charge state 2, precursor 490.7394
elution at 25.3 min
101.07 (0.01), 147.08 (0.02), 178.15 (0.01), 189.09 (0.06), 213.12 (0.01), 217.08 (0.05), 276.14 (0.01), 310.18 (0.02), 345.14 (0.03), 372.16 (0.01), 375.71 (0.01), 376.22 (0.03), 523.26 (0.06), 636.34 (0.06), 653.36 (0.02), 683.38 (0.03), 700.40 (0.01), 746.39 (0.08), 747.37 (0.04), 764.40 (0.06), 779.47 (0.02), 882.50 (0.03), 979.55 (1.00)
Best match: SEQIM(+15.99)KTGA (near certain)
Chemical formula: C39H69N11O16S
Intensity explained: 30%
Bonds covered: 5 of 8
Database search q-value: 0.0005
From protein: Apoptosis regulator BAX (BAX, Q07812)
Location: 16-24
Organism: Homo sapiens
Identified fragments:
101.07 (0.01) <Imm-Q>, 147.08 (0.02) <y2>, 178.15 (0.01) <?>, 189.09 (0.06) <a2>, 213.12 (0.01) <?>, 217.08 (0.05) <b2>, 276.14 (0.01) <?>, 310.18 (0.02) <?>, 345.14 (0.03) <b3>, 372.16 (0.01) <?>, 375.71 (0.01) <?>, 376.22 (0.03) <y4>, 523.26 (0.06) <y5>, 636.34 (0.06) <y6>, 653.36 (0.02) <?>, 683.38 (0.03) <?>, 700.40 (0.01) <y7-CH4SO>, 746.39 (0.08) <y7-H2O>, 747.37 (0.04) <y7-NH3>, 764.40 (0.06) <y7>, 779.47 (0.02) <?>, 882.50 (0.03) <?>, 979.55 (1.00) <?>

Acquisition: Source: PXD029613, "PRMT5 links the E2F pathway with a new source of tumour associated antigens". Source organism: Homo sapiens. Sample details: strain: HCT116; material: colon cancer cells. Measurement was carried out with no protease digestion. These spectra were measured on Orbitrap Fusion Lumos.